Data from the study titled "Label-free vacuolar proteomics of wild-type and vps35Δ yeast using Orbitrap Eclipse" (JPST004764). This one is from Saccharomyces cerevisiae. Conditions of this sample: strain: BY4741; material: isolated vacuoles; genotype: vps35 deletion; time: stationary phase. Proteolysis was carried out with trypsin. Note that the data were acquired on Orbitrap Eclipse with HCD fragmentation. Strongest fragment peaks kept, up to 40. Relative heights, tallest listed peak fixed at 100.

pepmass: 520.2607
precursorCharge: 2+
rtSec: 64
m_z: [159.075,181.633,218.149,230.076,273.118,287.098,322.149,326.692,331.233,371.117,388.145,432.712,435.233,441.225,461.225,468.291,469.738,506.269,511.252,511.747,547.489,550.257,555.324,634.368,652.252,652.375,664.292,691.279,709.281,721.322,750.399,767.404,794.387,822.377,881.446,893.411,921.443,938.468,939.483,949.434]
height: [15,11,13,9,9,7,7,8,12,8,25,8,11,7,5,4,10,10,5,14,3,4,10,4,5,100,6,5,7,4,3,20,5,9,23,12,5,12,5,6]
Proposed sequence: TGNDPSHIAK
Reliability: 99%
Modified residues: none | Molecular formula: C43H70N14O16 | Calculated monoisotopic mass: 1038.5094 Da | Explained intensity: 88% | Backbone bonds with an ion: 9 of 9 | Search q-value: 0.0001 | Protein's organism: Saccharomyces cerevisiae
Identified fragments: 218.149 = y2+ +AK, 331.233 = y3+ +I, 468.291 = y4+ +H, 555.324 = y5+ +S, 652.375 = y6+ +P, 326.692 = y6++, 767.404 = y7+ +D, 881.446 = y8+ +N, 441.225 = y8++, 938.468 = y9+ +G, 469.738 = y9++, 159.075 = b2+ +TG, 273.118 = b3+ +N, 388.145 = b4+ +D, 709.281 = b7+ +PSH, 822.377 = b8+ +I, 893.411 = b9+ +A, 634.368 = y6-H2O+, 432.712 = y8-NH3++, 921.443 = y9-NH3+, 461.225 = y9-NH3++, 371.117 = b4-NH3+, 691.279 = b7-H2O+, 511.252 = p-H2O++, 511.747 = p-NH3++, 230.076 = int(ND), 287.098 = int(GND), 322.149 = int(PSH), 435.233 = int(PSHI), 506.269 = int(PSHIA)